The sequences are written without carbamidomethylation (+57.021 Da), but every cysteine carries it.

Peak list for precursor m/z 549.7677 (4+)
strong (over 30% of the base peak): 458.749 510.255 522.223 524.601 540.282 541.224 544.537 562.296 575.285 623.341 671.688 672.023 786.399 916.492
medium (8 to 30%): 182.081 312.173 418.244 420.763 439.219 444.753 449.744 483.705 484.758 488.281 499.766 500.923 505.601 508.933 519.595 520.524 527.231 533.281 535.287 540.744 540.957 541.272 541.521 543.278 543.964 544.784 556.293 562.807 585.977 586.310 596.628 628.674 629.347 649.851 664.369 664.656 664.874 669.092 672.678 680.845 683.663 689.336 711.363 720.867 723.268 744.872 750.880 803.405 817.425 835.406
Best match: FGGFGGGQQEEEVRKGHTIY
Certainty: 90%
Chemical formula: C97H142N28O31; Calculated mass: 2195.0396 Da; Cleavages seen: 6 of 19; Neutral mass: 2195.042 Da
Annotated peaks: 182.081 is y1 | 596.628 is y16^3+ | 664.656 is y18^3+ | 680.845 is y11^2+ | 683.663 is y19^3+ | 744.872 is y12^2+

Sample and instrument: The sample comes from Chlamydomonas reinhardtii. Co-fractionation and crosslinking mass spectrometry to discover conserved protein complexes in Chlamydomonas reinhardtii. A native cell extract was separated by size exclusion chromatography. Each fraction was crosslinked with DSSO and digested with trypsin or chymotrypsin, and each digest was run twice. The peptides come from proteins digested with chymotrypsin. Fragmentation by CID; spectra measured on Orbitrap Fusion Lumos.